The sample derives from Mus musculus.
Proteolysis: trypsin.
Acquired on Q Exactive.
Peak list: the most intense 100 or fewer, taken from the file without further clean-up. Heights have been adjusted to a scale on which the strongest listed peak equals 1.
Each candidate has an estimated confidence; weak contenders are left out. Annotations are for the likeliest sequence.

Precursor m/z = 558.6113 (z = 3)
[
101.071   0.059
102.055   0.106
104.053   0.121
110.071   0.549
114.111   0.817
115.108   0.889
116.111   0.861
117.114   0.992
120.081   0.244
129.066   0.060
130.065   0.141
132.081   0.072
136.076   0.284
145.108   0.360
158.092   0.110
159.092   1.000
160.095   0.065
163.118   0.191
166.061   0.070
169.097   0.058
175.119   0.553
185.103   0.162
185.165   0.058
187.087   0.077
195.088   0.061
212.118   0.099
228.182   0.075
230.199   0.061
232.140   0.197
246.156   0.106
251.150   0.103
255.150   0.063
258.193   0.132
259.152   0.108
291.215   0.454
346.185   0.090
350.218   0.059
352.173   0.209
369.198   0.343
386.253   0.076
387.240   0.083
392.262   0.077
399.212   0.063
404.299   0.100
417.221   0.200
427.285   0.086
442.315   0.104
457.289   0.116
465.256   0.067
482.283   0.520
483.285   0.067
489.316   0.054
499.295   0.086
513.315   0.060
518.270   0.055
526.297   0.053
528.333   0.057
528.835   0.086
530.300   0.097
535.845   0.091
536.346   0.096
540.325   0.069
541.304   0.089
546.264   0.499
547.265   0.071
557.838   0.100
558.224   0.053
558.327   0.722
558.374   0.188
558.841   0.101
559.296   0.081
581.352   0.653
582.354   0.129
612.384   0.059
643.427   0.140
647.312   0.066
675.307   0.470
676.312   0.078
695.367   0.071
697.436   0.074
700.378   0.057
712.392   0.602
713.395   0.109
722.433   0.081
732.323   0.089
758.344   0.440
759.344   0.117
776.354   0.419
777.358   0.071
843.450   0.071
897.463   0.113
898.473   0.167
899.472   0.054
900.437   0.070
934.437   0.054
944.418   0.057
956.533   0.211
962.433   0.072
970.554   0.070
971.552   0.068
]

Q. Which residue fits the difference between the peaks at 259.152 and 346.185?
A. Observed difference: 87.033. Matching residue: serine (S). Residue mass: 87.032.

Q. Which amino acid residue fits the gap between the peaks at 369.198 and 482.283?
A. Measured gap 113.085 versus residue mass 113.084: a match to leucine or isoleucine (L/I).

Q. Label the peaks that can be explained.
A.
ion	m/z
y(1)	175.119
y(2)	232.140
y(3)	369.198
y(3)++	185.103
y(4)	482.283
y(5)	581.352
y(6)	712.392
y(7)	898.473
b(1)	259.152
b(2)	346.185
b(3)	417.221
b(4)	546.264
b(5)	675.307
b(6)	776.354
b(7)	962.433
y(1)-NH3	158.092
y(3)-NH3	352.173
y(4)-NH3	465.256
y(6)-NH3	695.367
b(3)-H2O	399.212
b(6)-H2O	758.344
b(7)-H2O	944.418
a(4)	518.270
a(5)	647.312
a(7)	934.437
internal HG	195.088
internal IH	251.150
internal VIH	350.218
immonium E	102.055
immonium M	104.053
immonium H	110.071
immonium W	159.092
intact tag	145.108
tag reporter	114.111
tag reporter	115.108
tag reporter	116.111
tag reporter	117.114
immonium W 13C	160.095
y(4) 13C	483.285
b(4) 13C	547.265
y(5) 13C	582.354
b(5) 13C	676.312
y(6) 13C	713.395
b(6)-H2O 13C	759.344
b(6) 13C	777.358
y(7) 13C	899.472

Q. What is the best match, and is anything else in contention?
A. [iTRAQ4plex]-NSAEETWMVIHGR
Match probability: 0.99
Other contenders: none